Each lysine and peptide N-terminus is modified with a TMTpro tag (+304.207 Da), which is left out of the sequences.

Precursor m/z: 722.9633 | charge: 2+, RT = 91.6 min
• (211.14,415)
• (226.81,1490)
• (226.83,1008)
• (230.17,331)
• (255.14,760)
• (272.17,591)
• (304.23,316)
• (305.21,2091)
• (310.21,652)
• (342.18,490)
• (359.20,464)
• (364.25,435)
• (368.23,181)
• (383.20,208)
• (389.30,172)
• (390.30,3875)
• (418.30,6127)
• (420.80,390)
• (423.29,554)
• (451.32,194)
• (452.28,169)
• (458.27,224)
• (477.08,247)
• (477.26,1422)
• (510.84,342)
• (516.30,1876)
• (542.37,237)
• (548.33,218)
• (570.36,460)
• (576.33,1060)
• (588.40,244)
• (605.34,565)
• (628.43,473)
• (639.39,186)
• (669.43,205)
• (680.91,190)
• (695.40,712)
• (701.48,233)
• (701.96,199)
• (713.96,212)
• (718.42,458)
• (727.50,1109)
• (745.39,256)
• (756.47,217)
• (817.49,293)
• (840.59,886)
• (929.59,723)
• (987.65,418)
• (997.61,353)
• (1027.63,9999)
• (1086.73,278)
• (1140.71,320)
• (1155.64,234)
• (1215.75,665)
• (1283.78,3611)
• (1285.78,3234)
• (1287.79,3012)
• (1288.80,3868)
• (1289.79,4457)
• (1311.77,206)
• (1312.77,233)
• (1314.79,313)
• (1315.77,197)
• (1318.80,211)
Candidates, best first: {"IPLVLFVSPR": "firm, 99%"}
Precursor error: -1.2 ppm | Share of listed intensity explained: 48% | Taxon: Bdellovibrio bacteriovorus | Observed mass: 1443.912 Da
Assignments: 211.14 internal-PL; 255.14 y2-17; 272.17 y2; 305.21 intact tag; 310.21 internal-PLV; 342.18 y3-17; 359.20 y3; 390.30 a1; 418.30 b1; 423.29 internal-PLVL; 458.27 y4; 570.36 internal-PLVLF; 605.34 y5; 628.43 b3; 669.43 internal-PLVLFV; 713.96 prec-18(2+); 718.42 y6; 727.50 b4; 817.49 y7; 840.59 b5; 987.65 b6; 1027.63 y9; 1086.73 b7
Probably mixed in: IGLLLDMPLR, charge 2, m/z 722.95; its peaks: 516.30 y4; 588.40 b3; 701.48 b4; 929.59 b6

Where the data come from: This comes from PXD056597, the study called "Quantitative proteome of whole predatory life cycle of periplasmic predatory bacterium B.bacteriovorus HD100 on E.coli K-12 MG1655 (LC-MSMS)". Sample from Bdellovibrio bacteriovorus HD100. Sample conditions: strain: HD100 and K-12 MG1655; material: cell pellet; genotype: wild type; medium: Ca/HEPES buffer. The peptides come from proteins digested with trypsin. Measurements were performed with Orbitrap Fusion Lumos as the instrument.